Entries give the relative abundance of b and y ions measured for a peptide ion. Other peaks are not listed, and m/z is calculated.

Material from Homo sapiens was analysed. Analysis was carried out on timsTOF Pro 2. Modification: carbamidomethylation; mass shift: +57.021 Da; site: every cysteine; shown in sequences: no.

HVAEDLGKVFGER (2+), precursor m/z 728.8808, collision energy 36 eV
  552.241,100 "b5"
  1220.627,94 "y11"
  665.325,76 "b6"
  905.520,49 "y8"
  1319.695,32 "y12"
  722.347,26 "b7"

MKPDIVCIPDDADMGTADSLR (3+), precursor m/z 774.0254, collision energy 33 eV
  719.368,100 "y7"
  682.293,62 "y13++"
  735.834,47 "b13++"
  957.490,33 "b8"
  965.436,32 "y9"
  490.262,31 "y4"
  684.375,29 "b6"
  829.865,28 "b15++"
  585.307,26 "b5"
  422.706,25 "b7++"
  1095.014,22 "y20++"
  561.299,20 "y5"
  678.320,20 "b12++"
  375.235,19 "y3"
  850.409,19 "y8"
  1030.967,19 "y19++"
  585.288,18 "b10++"
  260.143,18 "b2"
  973.421,18 "b18++"
  642.802,16 "b11++"
  527.775,16 "b9++"
  288.203,16 "y2"
  880.389,16 "b16++"
  1151.500,15 "y11"
  738.835,14 "y14++"
  1266.527,14 "y12"
  1363.579,13 "y13"
  472.222,13 "b4"
  662.347,12 "y6"
  801.354,12 "b14++"
  1470.660,11 "b13"
  1284.596,10 "b11"
  844.406,8 "b7"
  1036.473,7 "y10"
  1169.569,7 "b10"

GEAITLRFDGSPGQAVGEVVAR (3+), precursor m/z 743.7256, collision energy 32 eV
  800.462,100 "y8"
  630.357,96 "y6"
  729.425,81 "y7"
  541.801,64 "y11++"
  622.817,58 "b12++"
  715.357,56 "b14++"
  315.682,52 "y6++"
  750.876,52 "b15++"
  985.543,46 "y10"
  613.828,44 "y13++"
  800.410,43 "b16++"
  258.108,43 "b3"
  741.425,41 "b7"
  464.764,40 "y9++"
  1022.053,40 "y20++"
  573.336,38 "y5"
  502.264,35 "b9++"
  928.521,33 "y9"
  744.876,32 "y15++"
  371.193,32 "b4"
  345.224,30 "y3"
  888.494,28 "b8"
  472.240,28 "b5"
  585.317,28 "y12++"
  365.216,26 "y7++"
  444.293,26 "y4"
  929.992,26 "y18++"
  822.926,25 "y16++"
  1147.574,25 "b11"
  1082.595,21 "y11"
  879.468,21 "y17++"
  574.291,19 "b11++"
  1060.542,19 "b10"
  1429.707,18 "b14"
  828.921,15 "b17++"
  1169.627,15 "y12"
  986.534,14 "y19++"
  1500.744,14 "b15"
  1003.521,11 "b9"
  585.324,8 "b6"
  1301.648,8 "b13"

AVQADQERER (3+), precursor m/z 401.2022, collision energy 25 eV
  516.247,100 "y8++"
  452.218,47 "y7++"
  416.699,38 "y6++"
  359.186,22 "y5++"
  565.781,21 "y9++"
  304.162,13 "y2"
  460.263,12 "y3"
  903.428,10 "y7"
  832.391,10 "y6"
  717.364,9 "y5"

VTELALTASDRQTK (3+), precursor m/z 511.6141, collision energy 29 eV
  906.464,100 "y8"
  734.379,80 "y6"
  805.416,75 "y7"
  717.383,66 "y13++"
  1019.548,64 "y9"
  532.320,62 "y4"
  602.338,50 "y11++"
  647.347,46 "y5"
  1090.585,40 "y10"
  376.219,32 "y3"

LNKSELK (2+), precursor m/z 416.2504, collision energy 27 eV
  604.366,100 "y5"
  260.197,95 "y2"
  476.271,85 "y4"
  718.409,54 "y6"
  389.239,41 "y3"
  356.229,38 "b3"
  685.388,25 "b6"
  572.304,20 "b5"